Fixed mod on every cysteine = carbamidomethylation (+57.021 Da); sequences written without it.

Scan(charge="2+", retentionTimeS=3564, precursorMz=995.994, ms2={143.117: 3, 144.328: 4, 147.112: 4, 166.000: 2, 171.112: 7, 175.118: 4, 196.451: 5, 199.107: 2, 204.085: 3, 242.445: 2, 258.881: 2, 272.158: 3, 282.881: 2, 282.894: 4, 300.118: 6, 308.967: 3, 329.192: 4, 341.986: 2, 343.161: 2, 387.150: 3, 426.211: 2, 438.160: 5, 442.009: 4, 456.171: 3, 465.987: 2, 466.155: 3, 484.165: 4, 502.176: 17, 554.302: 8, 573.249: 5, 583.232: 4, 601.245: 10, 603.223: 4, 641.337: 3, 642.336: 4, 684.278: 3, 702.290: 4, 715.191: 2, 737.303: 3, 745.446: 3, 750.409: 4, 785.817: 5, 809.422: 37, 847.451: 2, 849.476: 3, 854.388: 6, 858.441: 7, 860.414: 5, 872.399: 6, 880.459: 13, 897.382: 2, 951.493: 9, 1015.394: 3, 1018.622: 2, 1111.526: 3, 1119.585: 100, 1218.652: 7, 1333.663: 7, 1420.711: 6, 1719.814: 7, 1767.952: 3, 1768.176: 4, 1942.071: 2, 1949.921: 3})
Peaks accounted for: 143.117 -> a2; 171.112 -> b2; 175.118 -> y1; 199.107 -> internal TP; 272.158 -> b3; 300.118 -> internal PSD; 329.192 -> y3; 387.150 -> internal PSDS; 502.176 -> internal PSDSD; 554.302 -> y5; 601.245 -> internal PSDSDV; 641.337 -> y6; 809.422 -> y8; 854.388 -> b9-H2O; 860.414 -> y18++; 872.399 -> b9; 880.459 -> y9; 951.493 -> y10; 1111.526 -> b12; 1119.585 -> y12; 1218.652 -> y13; 1420.711 -> y15; 1719.814 -> y18
Proposed peptides: {"GITPSDSDVPAAAPASPQPGR": "confident"}
Monoisotopic mass: 1989.9756 Da | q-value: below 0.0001 | From protein: Drebrin-like b (DBNL, A0A671YCF7) | Residues: 301-321 | Taxon: Sparus aurata | Observed mass: 1989.973 Da

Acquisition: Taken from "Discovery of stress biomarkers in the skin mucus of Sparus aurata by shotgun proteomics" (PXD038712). The analysed material came from Sparus aurata. The protein sample was treated with trypsin for digestion. For these measurements the instrument was Q Exactive.